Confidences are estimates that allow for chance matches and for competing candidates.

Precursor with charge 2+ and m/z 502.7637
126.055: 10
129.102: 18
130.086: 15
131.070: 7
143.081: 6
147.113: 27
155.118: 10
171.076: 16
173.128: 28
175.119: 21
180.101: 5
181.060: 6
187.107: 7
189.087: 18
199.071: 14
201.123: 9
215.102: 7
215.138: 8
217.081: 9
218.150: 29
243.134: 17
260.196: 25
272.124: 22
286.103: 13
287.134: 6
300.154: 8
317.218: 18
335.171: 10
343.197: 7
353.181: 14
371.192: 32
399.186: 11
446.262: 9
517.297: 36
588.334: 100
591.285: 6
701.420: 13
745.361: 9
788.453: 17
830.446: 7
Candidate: ESSIAAEVAK (prob. 0.99)
Mods: none; Molecular formula: C42H73N11O17; Theoretical neutral mass: 1003.5186 Da; Error: -5.7 ppm; Matched intensity: 67%; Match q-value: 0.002
Fragment annotation:
ion	m/z
y1-H2O	129.102
y1-NH3	130.086
AA internal	143.081
y1	147.113
a2	189.087
b2-H2O	199.071
y2-NH3	201.123
b2	217.081
y2	218.150
AAE internal	272.124
b3-H2O	286.103
AEV internal	300.154
y3	317.218
SIAA internal	343.197
AAEV internal	371.192
b4-H2O	399.186
y4	446.262
y5	517.297
y6	588.334
y7	701.420
y8	788.453

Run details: The biological material was derived from Marchantia polymorpha. Proteins were cut into peptides with trypsin. Peptides were fragmented with HCD and the spectra were recorded on Orbitrap Exploris 480.